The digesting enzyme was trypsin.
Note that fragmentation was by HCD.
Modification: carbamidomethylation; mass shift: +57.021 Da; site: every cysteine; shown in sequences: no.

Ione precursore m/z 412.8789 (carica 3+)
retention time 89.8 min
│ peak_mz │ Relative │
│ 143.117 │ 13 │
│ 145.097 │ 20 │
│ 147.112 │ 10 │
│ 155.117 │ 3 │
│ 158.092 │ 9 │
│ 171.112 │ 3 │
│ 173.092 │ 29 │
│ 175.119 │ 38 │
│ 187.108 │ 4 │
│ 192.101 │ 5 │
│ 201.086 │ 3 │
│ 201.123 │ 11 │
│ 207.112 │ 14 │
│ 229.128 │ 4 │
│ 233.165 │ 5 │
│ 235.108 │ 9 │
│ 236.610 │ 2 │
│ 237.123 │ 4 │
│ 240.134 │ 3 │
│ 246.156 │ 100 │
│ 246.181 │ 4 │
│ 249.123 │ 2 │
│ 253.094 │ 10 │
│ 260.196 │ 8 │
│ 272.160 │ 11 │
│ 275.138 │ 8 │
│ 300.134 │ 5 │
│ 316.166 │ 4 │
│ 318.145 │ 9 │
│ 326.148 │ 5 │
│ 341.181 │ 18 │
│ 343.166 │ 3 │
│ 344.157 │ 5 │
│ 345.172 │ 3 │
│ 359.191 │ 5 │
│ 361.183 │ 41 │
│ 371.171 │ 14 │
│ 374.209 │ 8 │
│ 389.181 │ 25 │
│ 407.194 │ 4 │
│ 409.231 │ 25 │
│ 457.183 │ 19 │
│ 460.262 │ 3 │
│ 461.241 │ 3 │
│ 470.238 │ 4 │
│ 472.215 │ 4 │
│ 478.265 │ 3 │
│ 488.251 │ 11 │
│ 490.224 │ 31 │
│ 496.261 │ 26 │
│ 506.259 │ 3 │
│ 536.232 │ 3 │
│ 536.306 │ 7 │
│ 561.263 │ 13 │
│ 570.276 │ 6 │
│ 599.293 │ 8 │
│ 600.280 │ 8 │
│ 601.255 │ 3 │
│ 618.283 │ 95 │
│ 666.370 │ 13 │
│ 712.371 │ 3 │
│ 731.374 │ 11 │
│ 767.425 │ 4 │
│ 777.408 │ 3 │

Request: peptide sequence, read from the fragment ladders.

Neutral mass 1235.615 Da (precursor m/z 412.8789, 3+).

y ions: C-terminus first, starting mass water plus a proton (19.018):
y1 175.119: +156.101 = R
y2 246.156: +71.037 = A
y3 361.183: +115.027 = D
y4 490.224: +129.041 = E
y5 561.263: +71.039 = A
y6 618.283: +57.020 = G
y7 731.374: +113.091 = L/I
MH+ exceeds the last y ion by 505.25, corresponding to unidentified residues

Series: b; read from: N-terminus; start: a proton (1.007):
b2 173.092: +172.085 = a gap, perhaps A + T
b3 272.160: +99.068 = V
b4 359.191: +87.031 = S
b5 506.259: +147.068 = F

From these steps alone: [gap 172.085]VSFLGAEDAR. Read L as L or I.

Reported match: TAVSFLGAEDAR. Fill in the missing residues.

- TA: calculated 172.085, observed 172.085
Peptide mass: 1235.615 Da (calculated).

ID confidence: very strong, 99%
Ion assignments: 175.12 (y1+); 246.16 (y2+); 361.18 (y3+); 490.22 (y4+); 561.26 (y5+); 618.28 (y6+); 731.37 (y7+); 173.09 (b2+); 272.16 (b3+); 359.19 (b4+); 506.26 (b5+); 158.09 (y1-NH3+); 229.13 (y2-NH3+); 344.16 (y3-NH3+); 472.22 (y4-H2O+); 236.61 (y4-H2O++); 601.26 (y6-NH3+); 341.18 (b4-H2O+); 488.25 (b5-H2O+); 145.10 (a2+); 478.27 (a5+); 143.12 (AV-CO internal); 171.11 (AV internal); 187.11 (VS internal); 201.09 (AE internal); 207.11 (SF-CO internal); 235.11 (SF internal)